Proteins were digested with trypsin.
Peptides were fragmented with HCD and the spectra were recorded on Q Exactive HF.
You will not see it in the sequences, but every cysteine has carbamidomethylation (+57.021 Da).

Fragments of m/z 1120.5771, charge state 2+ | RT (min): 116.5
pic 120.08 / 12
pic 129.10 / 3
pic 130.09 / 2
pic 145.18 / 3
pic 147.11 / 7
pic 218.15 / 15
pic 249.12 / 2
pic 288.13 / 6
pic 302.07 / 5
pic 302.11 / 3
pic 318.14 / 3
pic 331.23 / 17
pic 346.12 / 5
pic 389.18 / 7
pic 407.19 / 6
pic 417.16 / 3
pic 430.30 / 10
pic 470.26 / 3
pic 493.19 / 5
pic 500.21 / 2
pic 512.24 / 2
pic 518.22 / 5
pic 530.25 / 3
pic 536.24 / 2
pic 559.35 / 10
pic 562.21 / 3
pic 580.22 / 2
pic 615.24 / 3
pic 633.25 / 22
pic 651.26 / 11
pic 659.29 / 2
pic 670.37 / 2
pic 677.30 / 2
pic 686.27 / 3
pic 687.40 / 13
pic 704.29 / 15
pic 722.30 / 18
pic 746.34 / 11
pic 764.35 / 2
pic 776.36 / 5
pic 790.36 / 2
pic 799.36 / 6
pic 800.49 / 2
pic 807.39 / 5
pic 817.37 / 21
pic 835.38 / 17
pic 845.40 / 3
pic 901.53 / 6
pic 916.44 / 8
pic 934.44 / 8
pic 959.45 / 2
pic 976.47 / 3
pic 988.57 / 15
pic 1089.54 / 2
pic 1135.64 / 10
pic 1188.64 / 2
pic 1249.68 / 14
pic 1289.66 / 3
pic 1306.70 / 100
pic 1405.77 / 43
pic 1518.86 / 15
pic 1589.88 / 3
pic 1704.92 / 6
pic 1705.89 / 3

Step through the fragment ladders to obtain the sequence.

The precursor's neutral mass is 2239.140 Da, given m/z 1120.5771 and charge 2+.

y series from the C-terminal end, starting value H2O + H+ (19.018):
y1 147.11: +128.09 = K
y2 218.15: +71.04 = A
y3 331.23: +113.08 = L/I
y4 430.30: +99.07 = V
y5 559.35: +129.05 = E
y6 687.40: +128.05 = Q
y7 800.49: +113.09 = L/I
y8 901.53: +101.04 = T
y9 988.57: +87.04 = S
y10 1135.64: +147.07 = F
y11 1249.68: +114.04 = N
y12 1306.70: +57.02 = G
y13 1405.77: +99.07 = V
y14 1518.86: +113.09 = L/I
y15 1589.88: +71.02 = A
y16 1704.92: +115.04 = D
Interval from the last y ion to the full peptide (MH+): 535.23 = a gap (residues unknown)

b-ion series, N-terminus onward, starting at 1.007 (a proton):
b? 407.19: +406.18 = a gap (residues unknown)
b? 536.24: +129.05 = E
b? 651.26: +115.02 = D
b? 722.30: +71.04 = A
b? 835.38: +113.08 = L/I
b? 934.44: +99.06 = V

What the steps support is [406.18 Da]EDALVGNFSTLQEVLAK; they leave the rest open. Read L as L or I.

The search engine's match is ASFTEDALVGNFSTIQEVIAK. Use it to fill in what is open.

406.18 Da is ASFT, whose residues add up to 406.185.
Peptide mass: 2239.137 Da (calculated).

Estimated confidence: very strong
Peak annotations: y1 = 147.11, y2 = 218.15, y3 = 331.23, y4 = 430.30, y5 = 559.35, y6 = 687.40, y7 = 800.49, y8 = 901.53, y9 = 988.57, y10 = 1135.64, y11 = 1249.68, y12 = 1306.70, y13 = 1405.77, y14 = 1518.86, y15 = 1589.88, y16 = 1704.92, b4 = 407.19, b5 = 536.24, b6 = 651.26, b7 = 722.30, b8 = 835.38, b9 = 934.44, y1-H2O = 129.10, y1-NH3 = 130.09, y6-NH3 = 670.37, y12-NH3 = 1289.66, b3-H2O = 288.13, b4-H2O = 389.18, b5-H2O = 518.22, b6-H2O = 633.25, b7-H2O = 704.29, b8-H2O = 817.37, b9-H2O = 916.44, a8 = 807.39, internal FT = 249.12, internal TED = 346.12, internal TEDA = 417.16, internal IQEV = 470.26, internal FTED = 493.19, imm. F = 120.08